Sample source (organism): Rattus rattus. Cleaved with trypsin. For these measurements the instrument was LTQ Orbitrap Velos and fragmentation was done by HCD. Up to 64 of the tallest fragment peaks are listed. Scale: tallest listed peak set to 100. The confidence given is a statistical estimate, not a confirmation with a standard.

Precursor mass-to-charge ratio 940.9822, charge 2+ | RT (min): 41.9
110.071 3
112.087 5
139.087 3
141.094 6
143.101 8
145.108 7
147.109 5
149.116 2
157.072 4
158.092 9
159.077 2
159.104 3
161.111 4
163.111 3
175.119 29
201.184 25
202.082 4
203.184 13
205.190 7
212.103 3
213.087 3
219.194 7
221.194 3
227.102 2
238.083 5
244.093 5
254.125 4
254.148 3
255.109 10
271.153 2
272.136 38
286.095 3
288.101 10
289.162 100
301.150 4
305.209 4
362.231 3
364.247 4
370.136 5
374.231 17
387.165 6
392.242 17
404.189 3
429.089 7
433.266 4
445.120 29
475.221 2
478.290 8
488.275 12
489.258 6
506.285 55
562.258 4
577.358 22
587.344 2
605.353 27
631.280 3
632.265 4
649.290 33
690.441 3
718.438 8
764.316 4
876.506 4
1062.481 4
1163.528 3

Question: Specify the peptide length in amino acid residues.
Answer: Residues: 15.

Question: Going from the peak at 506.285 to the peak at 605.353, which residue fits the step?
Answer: The observed gap, 99.068, agrees with the residue mass of valine (V), 99.068.

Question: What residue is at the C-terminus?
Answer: R, arginine.

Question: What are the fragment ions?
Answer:
112.09 → immonium R-NH3
158.09 → y1-NH3
159.08 → int TG
175.12 → y1
244.09 → int QD
271.15 → y2-H2O
272.14 → y2-NH3
289.16 → y2
305.21 → cleaved tag
364.25 → a1
387.17 → y3-NH3
392.24 → b1
404.19 → y3
475.22 → y4
478.29 → a2
488.28 → b2-H2O
489.26 → b2-NH3
506.29 → b2
562.26 → y5
577.36 → a3
587.34 → b3-H2O
605.35 → b3
631.28 → y6-H2O
632.27 → y6-NH3
649.29 → y6
690.44 → a4
718.44 → b4
764.32 → y7
876.51 → b6
1062.48 → y10
1163.53 → y11

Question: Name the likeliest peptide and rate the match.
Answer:
  (itraq8)-SNVLTGLQDSSADNR, 99%

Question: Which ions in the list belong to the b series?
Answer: b1, b2, b3, b4 and b6.

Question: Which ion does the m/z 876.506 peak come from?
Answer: The ion b6 gives the peak at m/z 876.506; it corresponds to the first 6 residues (SNVLTG), charge 1+.

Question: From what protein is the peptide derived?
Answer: Chromobox 4 (Cbx4, A0A8I6ACN6, Rattus norvegicus), residues 90 to 104.

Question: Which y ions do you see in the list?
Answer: y1, y2, y3, y4, y5, y6, y7, y10 and y11.